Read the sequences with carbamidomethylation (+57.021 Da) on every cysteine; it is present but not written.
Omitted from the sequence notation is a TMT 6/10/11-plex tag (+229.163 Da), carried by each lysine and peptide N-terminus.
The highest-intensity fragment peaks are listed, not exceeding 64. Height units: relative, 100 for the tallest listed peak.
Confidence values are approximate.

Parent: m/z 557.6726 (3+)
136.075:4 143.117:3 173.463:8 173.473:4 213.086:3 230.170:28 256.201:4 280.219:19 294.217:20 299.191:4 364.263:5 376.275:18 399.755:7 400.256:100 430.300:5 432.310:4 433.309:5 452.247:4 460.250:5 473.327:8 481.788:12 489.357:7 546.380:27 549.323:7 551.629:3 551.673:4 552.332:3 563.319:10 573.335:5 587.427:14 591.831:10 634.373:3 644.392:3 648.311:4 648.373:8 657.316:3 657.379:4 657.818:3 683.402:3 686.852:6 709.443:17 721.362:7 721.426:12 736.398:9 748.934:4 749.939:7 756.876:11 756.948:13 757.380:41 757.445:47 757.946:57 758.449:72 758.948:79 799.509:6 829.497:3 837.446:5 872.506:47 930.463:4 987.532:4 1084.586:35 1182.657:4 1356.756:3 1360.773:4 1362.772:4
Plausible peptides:
* KPDYYGIK	confident
Modified residues: only the fixed ones; Precursor error: -3.1 ppm; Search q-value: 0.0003; From protein: leucine--tRNA ligase (CTHT_0015400, G0S1Z5); Taxon: Chaetomium thermophilum; Neutral mass: 1669.996 Da; Order not shown by the fragments: none
Labelled peaks:
136.075 4 imm. Y
143.117 3 none
173.463 8 none
173.473 4 none
213.086 3 none
230.170 28 whole tag
256.201 4 none
280.219 19 none
294.217 20 b1++
299.191 4 none
364.263 5 none
376.275 18 y1
399.755 7 none
400.256 100 b3++
430.300 5 none
432.310 4 none
433.309 5 none
452.247 4 none
460.250 5 none
473.327 8 none
481.788 12 b4++
489.357 7 y2
546.380 27 y3
549.323 7 none
551.629 3 none
551.673 4 parent-H2O+++
552.332 3 none
563.319 10 b5++
573.335 5 none
587.427 14 b1
591.831 10 b6++
634.373 3 none
644.392 3 none
648.311 4 none
648.373 8 b7++
657.316 3 none
657.379 4 none
657.818 3 none
683.402 3 none
686.852 6 none
709.443 17 y4
721.362 7 none
721.426 12 none
736.398 9 none
748.934 4 none
749.939 7 none
756.876 11 none
756.948 13 none
757.380 41 none
757.445 47 none
757.946 57 none
758.449 72 none
758.948 79 none
799.509 6 b3
829.497 3 none
837.446 5 none
872.506 47 y5
930.463 4 none
987.532 4 y6
1084.586 35 y7
1182.657 4 b6
1356.756 3 none
1360.773 4 none
1362.772 4 none

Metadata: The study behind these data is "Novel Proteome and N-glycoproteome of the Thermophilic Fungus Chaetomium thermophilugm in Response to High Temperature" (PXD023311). The origin of the sample is Thermochaetoides thermophila. Recorded for this sample: strain: CGMCC 3.17990; material: mycelium; medium: CCM medium; time: 3 days growth; temperature: 30, 50 and 55 °C mixed in one TMT set; fraction: 17. The peptides result from digestion with trypsin. MS/MS on Q Exactive Plus, fragmentation by HCD.